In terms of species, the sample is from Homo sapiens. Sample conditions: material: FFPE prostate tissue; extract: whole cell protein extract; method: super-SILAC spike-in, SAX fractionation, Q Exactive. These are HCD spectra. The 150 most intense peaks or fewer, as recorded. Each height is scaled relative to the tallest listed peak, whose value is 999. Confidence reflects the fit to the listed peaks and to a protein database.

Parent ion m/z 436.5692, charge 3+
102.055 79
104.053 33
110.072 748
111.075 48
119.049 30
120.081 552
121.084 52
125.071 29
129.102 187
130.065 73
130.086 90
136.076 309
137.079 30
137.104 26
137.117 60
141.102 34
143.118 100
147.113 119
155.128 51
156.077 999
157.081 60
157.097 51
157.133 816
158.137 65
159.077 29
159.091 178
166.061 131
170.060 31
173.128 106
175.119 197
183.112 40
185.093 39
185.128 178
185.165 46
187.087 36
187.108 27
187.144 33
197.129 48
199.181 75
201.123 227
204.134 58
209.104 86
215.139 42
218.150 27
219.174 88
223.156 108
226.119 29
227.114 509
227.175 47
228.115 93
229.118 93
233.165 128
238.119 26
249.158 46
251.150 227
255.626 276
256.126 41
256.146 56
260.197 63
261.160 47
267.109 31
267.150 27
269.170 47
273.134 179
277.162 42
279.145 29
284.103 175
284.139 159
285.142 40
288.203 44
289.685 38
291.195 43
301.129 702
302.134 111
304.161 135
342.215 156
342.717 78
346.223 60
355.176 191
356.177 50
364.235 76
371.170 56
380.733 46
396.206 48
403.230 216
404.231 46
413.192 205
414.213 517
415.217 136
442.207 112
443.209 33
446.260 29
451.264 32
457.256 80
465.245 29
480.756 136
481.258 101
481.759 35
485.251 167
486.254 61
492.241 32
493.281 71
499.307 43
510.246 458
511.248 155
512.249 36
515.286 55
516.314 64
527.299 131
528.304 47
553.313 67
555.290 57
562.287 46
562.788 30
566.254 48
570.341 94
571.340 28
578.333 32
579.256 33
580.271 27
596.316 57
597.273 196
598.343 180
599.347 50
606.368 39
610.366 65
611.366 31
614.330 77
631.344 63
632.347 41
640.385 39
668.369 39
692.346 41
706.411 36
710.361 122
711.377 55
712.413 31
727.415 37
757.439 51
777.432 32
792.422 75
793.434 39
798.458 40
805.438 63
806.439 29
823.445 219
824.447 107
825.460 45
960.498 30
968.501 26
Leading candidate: ALYHLLSPWAH [99%]
Mods: none; Monoisotopic mass: 1306.6822 Da; Cleavages seen: 9 of 10; Protein match: TBC1 domain family member 8B (TBC1D8B, Q0IIM8); Position in protein: 845-855; Taxon: Homo sapiens; Observed mass: 1306.686 Da; Order not shown by the fragments: A1-L2
Fragment assignments: 110.072 Imm-H, 111.075 Imm-H isotope, 136.076 Imm-Y, 137.079 Imm-Y isotope, 156.077 y1, 157.081 y1 isotope, 157.097 internal-SP-CO, 157.133 a2, 158.137 a2 isotope, 159.091 Imm-W, 173.128 internal-LS-CO, 183.112 internal-LS-H2O, 185.093 internal-SP, 185.128 b2, 199.181 internal-LL-CO, 201.123 internal-LS, 209.104 y2-H2O, 223.156 internal-HL-CO, 227.114 y2, 227.175 internal-LL, 228.115 y2 isotope, 251.150 internal-HL, 255.626 y4++, 256.126 y4++ isotope, 256.146 internal-PW-CO, 273.134 internal-YH-CO, 284.139 internal-PW, 285.142 internal-PW isotope, 301.129 internal-YH, 302.134 internal-YH isotope, 355.176 internal-PWA, 356.177 internal-PWA isotope, 364.235 internal-HLL, 371.170 internal-SPW, 413.192 y3, 414.213 internal-LYH, 415.217 internal-LYH isotope, 442.207 internal-SPWA, 443.209 internal-SPWA isotope, 451.264 internal-HLLS, 457.256 a4, 480.756 y8++, 481.258 y8++ isotope, 481.759 y8++ 2nd isotope, 485.251 b4, 486.254 b4 isotope, 510.246 y4, 511.248 y4 isotope, 512.249 y4 2nd isotope, 527.299 internal-LYHL, 528.304 internal-LYHL isotope, 562.287 y9++, 562.788 y9++ isotope, 597.273 y5, 692.346 y6-H2O, 710.361 y6, 798.458 b7, 805.438 y7-H2O, 806.439 y7-H2O isotope, 823.445 y7, 824.447 y7 isotope, 960.498 y8